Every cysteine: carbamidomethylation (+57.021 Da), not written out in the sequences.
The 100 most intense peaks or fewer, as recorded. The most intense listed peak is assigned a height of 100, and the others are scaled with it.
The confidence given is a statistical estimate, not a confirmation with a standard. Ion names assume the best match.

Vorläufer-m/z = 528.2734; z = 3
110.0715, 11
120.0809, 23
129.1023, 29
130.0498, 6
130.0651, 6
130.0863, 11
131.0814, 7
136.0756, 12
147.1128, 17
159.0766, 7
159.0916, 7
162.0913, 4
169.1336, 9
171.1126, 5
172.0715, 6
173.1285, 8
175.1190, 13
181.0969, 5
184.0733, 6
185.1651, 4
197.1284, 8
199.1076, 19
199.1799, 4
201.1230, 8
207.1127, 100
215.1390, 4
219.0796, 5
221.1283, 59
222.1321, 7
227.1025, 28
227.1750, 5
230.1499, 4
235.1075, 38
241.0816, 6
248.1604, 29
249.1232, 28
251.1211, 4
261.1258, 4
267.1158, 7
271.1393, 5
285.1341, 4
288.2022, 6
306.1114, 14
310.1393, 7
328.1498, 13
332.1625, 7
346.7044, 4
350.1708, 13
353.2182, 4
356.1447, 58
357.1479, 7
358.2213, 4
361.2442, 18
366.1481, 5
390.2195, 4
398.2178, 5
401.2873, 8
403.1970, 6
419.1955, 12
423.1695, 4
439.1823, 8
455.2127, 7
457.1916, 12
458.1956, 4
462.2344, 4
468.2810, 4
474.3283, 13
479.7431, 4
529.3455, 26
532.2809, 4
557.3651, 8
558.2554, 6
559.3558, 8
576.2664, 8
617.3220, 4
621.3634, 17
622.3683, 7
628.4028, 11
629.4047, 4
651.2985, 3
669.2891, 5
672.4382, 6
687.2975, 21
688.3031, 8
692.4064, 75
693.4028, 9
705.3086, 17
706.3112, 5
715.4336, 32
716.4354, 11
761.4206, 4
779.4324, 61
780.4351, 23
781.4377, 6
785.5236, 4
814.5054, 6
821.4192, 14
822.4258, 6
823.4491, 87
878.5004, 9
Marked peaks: 147.1128 -> y(1) +K, 248.1604 -> y(2) +T, 361.2442 -> y(3) +L, 474.3283 -> y(4) +I, 621.3634 -> y(5) +M[+15.9949], 692.4064 -> y(6) +A, 346.7044 -> y(6)++, 779.4324 -> y(7) +S, 390.2195 -> y(7)++, 878.5004 -> y(8) +V, 617.3220 -> y(11)++ +PEE, 249.1232 -> b(2) +TF, 350.1708 -> b(3) +T, 576.2664 -> b(5) +PE, 705.3086 -> b(6) +E, 129.1023 -> y(1)-H2O, 130.0863 -> y(1)-NH3, 230.1499 -> y(2)-H2O, 557.3651 -> y(5)-CH4SO, 628.4028 -> y(6)-CH4SO, 715.4336 -> y(7)-CH4SO, 761.4206 -> y(7)-H2O, 358.2213 -> y(7)-CH4SO++, 814.5054 -> y(8)-CH4SO, 332.1625 -> b(3)-H2O, 558.2554 -> b(5)-H2O, 687.2975 -> b(6)-H2O, 221.1283 -> a(2), 306.1114 -> internal SAM[+15.9949], 310.1393 -> internal TPE-H2O, 328.1498 -> internal TPE, 356.1447 -> internal PEE, 419.1955 -> internal SAM[+15.9949]I, 455.2127 -> internal PEEV, 457.1916 -> internal TPEE, 120.0809 -> immonium F, 222.1321 -> a(2) isotope, 357.1479 -> internal PEE isotope, 458.1956 -> internal TPEE isotope, 622.3683 -> y(5) isotope, 629.4047 -> y(6)-CH4SO isotope, 688.3031 -> b(6)-H2O isotope, 706.3112 -> b(6) isotope, 716.4354 -> y(7)-CH4SO isotope, 780.4351 -> y(7) isotope, 781.4377 -> y(7) 2nd isotope
First choice: TFTPEEVSAM[+15.9949]ILTK
Confidence: high
Elemental formula: C70H115N15O24S; Matched intensity: 56%; Cleavages seen: 11 of 13; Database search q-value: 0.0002; Observed mass: 1581.798 Da

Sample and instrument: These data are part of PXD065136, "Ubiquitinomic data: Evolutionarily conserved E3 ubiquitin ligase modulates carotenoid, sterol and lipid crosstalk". This one is from Phaffia rhodozyma. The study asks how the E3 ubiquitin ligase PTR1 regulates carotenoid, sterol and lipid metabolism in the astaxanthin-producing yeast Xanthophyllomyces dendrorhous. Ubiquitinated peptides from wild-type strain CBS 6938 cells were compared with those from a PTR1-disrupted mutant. The digestion used trypsin. Fragment spectra were generated by HCD and measured on Q Exactive HF-X.